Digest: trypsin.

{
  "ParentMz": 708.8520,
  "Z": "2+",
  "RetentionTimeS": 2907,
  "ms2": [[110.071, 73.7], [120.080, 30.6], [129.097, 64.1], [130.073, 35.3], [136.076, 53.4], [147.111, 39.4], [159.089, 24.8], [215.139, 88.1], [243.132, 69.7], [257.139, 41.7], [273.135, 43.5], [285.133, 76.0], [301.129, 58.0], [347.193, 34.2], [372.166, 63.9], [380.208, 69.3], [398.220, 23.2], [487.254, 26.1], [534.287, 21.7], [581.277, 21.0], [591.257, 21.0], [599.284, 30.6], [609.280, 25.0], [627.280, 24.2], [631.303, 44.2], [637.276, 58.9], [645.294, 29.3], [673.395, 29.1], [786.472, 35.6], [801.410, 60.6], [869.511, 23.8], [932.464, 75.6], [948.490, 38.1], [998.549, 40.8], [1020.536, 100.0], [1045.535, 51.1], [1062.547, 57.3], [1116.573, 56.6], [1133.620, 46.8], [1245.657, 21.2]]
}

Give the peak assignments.
y1+	147.111
y5+	487.254
y7+	631.303
y9+	801.410
y10+	932.464
y11+	1045.535
y12+	1116.573
b2+	301.129
b3+	372.166
a2+	273.135
immonium W	159.089

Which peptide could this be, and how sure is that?
NWALMGLGSGPEGK (99%)